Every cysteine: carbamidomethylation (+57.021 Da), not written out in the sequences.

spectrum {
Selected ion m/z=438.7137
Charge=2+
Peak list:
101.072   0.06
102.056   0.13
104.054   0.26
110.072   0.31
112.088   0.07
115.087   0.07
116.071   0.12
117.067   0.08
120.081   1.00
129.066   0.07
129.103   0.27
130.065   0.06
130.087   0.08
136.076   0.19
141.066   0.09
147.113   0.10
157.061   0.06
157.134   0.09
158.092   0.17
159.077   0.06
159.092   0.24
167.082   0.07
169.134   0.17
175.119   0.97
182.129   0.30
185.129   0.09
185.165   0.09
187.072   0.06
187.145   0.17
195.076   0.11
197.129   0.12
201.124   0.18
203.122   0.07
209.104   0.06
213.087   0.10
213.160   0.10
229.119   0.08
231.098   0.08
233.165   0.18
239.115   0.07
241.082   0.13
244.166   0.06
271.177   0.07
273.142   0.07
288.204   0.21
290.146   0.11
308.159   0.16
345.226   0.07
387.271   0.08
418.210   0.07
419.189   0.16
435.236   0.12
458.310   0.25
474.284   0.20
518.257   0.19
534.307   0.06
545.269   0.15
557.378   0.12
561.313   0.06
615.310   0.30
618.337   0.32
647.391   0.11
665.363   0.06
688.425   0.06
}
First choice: EEGSWLR - confident, 99%
Modifications: none | Chemical formula: C38H57N11O13 | Precursor error: -1.0 ppm | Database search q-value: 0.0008 | Protein match: Cystathionine beta-lyase (NCU00522, Q7SCL5) | Residues whose order the peaks leave open: none
Assignments:
m/z 175.119: y1
m/z 288.204: y2
m/z 474.284: y3
m/z 561.313: y4
m/z 618.337: y5
m/z 158.092: y1-NH3
m/z 271.177: y2-NH3
m/z 241.082: b2-H2O
m/z 102.056: a1
m/z 231.098: a2
m/z 112.088: immonium R-NH3
m/z 159.092: immonium W

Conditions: Biological source: Neurospora crassa. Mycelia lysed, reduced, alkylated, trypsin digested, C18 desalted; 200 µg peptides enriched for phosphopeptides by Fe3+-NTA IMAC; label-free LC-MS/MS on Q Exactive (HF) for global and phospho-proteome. The protease used was trypsin.